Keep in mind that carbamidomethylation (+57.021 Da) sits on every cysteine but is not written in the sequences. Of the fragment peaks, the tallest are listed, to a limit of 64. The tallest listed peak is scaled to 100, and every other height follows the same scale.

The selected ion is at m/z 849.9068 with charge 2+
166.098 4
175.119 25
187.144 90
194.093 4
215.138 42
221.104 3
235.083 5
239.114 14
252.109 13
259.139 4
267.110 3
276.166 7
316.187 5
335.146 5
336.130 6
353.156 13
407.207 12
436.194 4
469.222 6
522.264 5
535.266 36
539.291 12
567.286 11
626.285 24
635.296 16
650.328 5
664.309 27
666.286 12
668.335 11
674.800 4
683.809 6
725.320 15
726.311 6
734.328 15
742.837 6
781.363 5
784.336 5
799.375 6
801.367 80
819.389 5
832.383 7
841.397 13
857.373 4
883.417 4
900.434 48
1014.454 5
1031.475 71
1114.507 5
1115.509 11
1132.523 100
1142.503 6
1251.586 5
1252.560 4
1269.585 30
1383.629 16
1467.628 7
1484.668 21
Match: TITNHTMVHEQMTR (prob. 99%)
Modifications: none | Chemical formula: C69H115N23O23S2 | Theoretical neutral mass: 1697.7978 Da | Mass error: +0.8 ppm | Matched intensity: 88% | Observed mass: 1697.799 Da | Residues the ladder does not order: T1-I2
Ion assignments:
m/z 1132.52: y9
m/z 187.14: a2
m/z 801.37: y6
m/z 1031.48: y8
m/z 900.43: y7
m/z 215.14: b2
m/z 535.27: y4
m/z 1269.59: y10
m/z 664.31: y5
m/z 175.12: y1
m/z 626.29: y10-H2O++
m/z 1484.67: y12
m/z 635.30: y10++
m/z 1383.63: y11
m/z 734.33: y12-NH3++
m/z 239.11: internal HT
m/z 353.16: internal TNH
m/z 841.40: parent-NH3++
m/z 252.11: internal NH
m/z 539.29: a5
m/z 407.21: y3
m/z 668.34: b6
m/z 567.29: b5
m/z 276.17: y2
m/z 469.22: internal HTMV
m/z 683.81: y11-NH3++
m/z 799.38: b7
m/z 742.84: y12++
m/z 335.15: internal TNH-H2O
m/z 650.33: b6-H2O
m/z 316.19: b3
m/z 1114.51: y9-H2O
m/z 784.34: y6-NH3
m/z 1014.45: y8-NH3
m/z 781.36: b7-H2O
m/z 1252.56: y10-NH3
m/z 883.42: y7-NH3
m/z 259.14: y2-NH3
m/z 267.11: internal HE
m/z 221.10: internal HT-H2O

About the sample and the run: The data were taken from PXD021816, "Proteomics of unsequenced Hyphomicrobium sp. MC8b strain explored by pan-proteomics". The sample was prepared from Hyphomicrobium sp. MC8b. Proteins were digested with trypsin. The mass spectrometer used for acquisition was Q Exactive HF.